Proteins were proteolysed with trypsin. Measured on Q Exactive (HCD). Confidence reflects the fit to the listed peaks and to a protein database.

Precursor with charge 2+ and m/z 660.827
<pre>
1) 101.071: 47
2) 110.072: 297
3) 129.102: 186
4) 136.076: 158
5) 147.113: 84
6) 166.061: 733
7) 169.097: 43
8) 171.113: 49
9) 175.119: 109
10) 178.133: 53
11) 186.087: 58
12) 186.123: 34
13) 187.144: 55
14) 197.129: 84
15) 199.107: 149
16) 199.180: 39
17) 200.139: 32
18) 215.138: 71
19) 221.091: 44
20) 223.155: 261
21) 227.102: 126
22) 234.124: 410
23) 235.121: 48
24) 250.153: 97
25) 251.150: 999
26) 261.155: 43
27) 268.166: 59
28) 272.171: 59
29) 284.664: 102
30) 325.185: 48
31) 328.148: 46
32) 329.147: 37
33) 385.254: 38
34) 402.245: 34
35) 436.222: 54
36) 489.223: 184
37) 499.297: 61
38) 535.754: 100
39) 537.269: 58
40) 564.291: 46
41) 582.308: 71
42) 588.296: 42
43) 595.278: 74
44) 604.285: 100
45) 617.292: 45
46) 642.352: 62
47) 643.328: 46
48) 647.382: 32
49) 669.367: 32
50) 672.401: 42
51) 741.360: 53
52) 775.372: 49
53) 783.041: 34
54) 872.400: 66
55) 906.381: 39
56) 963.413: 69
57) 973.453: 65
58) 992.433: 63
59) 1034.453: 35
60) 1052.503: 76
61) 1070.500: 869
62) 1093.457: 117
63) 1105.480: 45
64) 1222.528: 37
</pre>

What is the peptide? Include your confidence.
* IHPTMGFTMSAK [very strong, 99%]

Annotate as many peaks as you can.
110.072  imm H
129.102  y1-H2O
147.113  y1
171.113  internal PT-CO
199.107  internal PT
200.139  y2-H2O
223.155  a2
235.121  internal HP
251.150  b2
436.222  y4
535.754  y10²⁺
537.269  y5
595.278  y11-H2O²⁺
604.285  y11²⁺
741.360  y7
872.400  y8
973.453  y9
1070.500  y10

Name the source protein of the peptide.
Scavenger receptor class B member 1 (PSYICH_LOCUS8314, A0A9P0CXF2), residues 436 to 447.